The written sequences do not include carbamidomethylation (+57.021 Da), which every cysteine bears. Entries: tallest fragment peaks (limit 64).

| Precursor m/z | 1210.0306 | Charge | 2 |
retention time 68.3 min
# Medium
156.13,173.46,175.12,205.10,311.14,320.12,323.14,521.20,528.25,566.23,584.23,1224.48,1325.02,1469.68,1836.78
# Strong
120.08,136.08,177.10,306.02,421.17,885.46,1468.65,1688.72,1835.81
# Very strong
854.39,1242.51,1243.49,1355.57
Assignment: GFDTYFGYLLGSEDYYSHER
Reliability: high
Could also be: nothing close
Modified residues: none
Monoisotopic mass: 2418.0441 Da
Explained intensity: 69%
Backbone bonds with an ion: 10 of 19
Taxon: Homo sapiens
Order taken from the database: G1-F2, F6-Y8, G11-D14, S17-E19
Annotated peaks: y10 (1242.51) | y6 (854.39) | y11 (1355.57) | y12 (1468.65) | Y immonium (136.08) | y15 (1835.81) | F immonium (120.08) | a2 (177.10) | b4 (421.17) | y4 (528.25) | y1 (175.12) | b5-H2O (566.23) | y10-H2O (1224.48) | b5 (584.23) | b3 (320.12) | internal YF (311.14) | b2 (205.10)

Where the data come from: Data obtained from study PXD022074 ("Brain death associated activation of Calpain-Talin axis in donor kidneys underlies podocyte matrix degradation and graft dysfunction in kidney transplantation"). In terms of species, the sample is from Homo sapiens. Sample conditions: run type: fraction series; material: kidney cortex biopsy, pooled; fraction: gel slice 14. Protein cleavage by trypsin. Acquisition instrument: Q Exactive HF.